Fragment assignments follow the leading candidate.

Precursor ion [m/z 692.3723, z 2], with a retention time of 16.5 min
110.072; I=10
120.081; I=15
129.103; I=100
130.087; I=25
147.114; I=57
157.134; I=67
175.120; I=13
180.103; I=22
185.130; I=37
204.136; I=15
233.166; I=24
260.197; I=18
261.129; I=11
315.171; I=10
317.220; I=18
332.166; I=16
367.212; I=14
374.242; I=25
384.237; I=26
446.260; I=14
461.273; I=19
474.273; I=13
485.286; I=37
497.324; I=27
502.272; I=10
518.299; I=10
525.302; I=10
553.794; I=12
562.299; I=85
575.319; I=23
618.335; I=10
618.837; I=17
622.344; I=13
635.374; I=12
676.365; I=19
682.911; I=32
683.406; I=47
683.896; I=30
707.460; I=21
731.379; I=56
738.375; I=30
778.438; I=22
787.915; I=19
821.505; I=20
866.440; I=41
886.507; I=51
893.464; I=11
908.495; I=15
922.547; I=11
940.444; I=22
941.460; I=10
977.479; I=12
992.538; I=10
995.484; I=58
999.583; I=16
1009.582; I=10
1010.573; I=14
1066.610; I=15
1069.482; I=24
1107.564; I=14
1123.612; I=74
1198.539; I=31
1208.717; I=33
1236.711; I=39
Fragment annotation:
- 175.120: y1
- 474.273: y4
- 575.319: y5
- 738.375: y6
- 866.440: y7
- 995.484: y8
- 562.299: y9^2
- 618.837: y10^2
- 518.299: b4
- 977.479: y8-H2O
- 315.171: b5-NH3^2
- 233.166: a2
- 120.081: F immonium
Top candidate: FLKEQYTGLER
Confidence: high
Mods: none
Formula: C63H98N16O19
Theoretical neutral mass: 1382.7194 Da
Mass error: +7.7 ppm
Cleavages seen: 8 of 10
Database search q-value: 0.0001
Source protein: Beta-lactamase-like (DEACI_1958, A0A8S0X677)
Protein positions: 74-84
Organism: Acididesulfobacillus acetoxydans
Order taken from the database: G8-E10
Probably mixed in: IGGRIPINTSGGLK (2+), giving y1 147.114, y2 260.197, y3 317.220, y4 374.242, b4 384.237, y5 461.273, b5 497.324, y7 676.365, b7 707.460, b8 821.505, y9 886.507, b9 922.547, b10 1009.582, b11 1066.610, b13 1236.711

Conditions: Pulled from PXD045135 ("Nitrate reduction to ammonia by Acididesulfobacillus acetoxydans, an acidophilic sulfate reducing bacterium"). Sample from Acididesulfobacillus acetoxydans. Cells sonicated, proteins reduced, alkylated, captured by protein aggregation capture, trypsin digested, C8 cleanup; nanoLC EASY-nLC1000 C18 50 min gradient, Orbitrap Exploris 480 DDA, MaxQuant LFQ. Recorded for this sample: strain: DSM 29876; material: cells; medium: anoxic basal medium with glycerol and yeast extract; time: mid-exponential phase; treatment: nitrate as electron acceptor (20 mM nitrate). Enzyme: trypsin. Instrument = Orbitrap Exploris 480; fragmentation = HCD.